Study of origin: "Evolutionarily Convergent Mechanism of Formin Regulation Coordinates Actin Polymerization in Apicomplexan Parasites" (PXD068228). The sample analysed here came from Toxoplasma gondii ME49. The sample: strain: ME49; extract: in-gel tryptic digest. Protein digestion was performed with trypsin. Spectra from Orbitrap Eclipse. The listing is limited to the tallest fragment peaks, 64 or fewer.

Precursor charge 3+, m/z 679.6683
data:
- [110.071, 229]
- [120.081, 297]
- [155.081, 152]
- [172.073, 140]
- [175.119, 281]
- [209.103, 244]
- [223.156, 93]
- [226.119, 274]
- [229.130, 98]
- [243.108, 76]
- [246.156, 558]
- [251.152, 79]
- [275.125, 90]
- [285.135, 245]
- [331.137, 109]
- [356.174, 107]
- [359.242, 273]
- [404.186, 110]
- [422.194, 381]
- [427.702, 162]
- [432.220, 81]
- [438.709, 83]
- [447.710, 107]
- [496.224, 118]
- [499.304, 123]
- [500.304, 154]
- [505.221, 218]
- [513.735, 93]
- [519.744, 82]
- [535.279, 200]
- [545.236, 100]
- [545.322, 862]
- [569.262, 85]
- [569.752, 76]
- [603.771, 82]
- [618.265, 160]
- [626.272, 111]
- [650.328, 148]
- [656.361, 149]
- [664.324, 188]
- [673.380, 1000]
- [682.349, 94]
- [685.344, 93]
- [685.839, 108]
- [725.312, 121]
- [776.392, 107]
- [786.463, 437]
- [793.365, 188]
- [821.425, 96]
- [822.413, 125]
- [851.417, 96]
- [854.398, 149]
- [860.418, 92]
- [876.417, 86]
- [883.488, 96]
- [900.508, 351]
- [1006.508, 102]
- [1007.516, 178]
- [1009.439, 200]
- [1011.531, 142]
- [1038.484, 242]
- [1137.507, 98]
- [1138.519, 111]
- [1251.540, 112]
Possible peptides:
  FHHIEETDQNLQWLAR, near certain
Mods: none | Precursor error: -1.6 ppm | Matched intensity: 65% | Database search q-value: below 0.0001
Peaks accounted for: Imm-H at 110.07, Imm-F at 120.08, y1 at 175.12, int(HI-CO) at 223.16, y2-NH3 at 229.13, int(QN) at 243.11, y2 at 246.16, int(HI) at 251.15, int(HH) at 275.13, b2 at 285.14, y3 at 359.24, b3-H2O at 404.19, b3 at 422.19, b7-H2O++ at 438.71, b7++ at 447.71, b8-H2O++ at 496.22, b8++ at 505.22, b4 at 535.28, y4 at 545.32, b10++ at 626.27, y5-NH3 at 656.36, b5 at 664.32, y5 at 673.38, y6 at 786.46, b6 at 793.37, y7-NH3 at 883.49, y7 at 900.51, b8 at 1009.44, y8-NH3 at 1011.53, b9 at 1137.51, b9 iso1 at 1138.52, b10 at 1251.54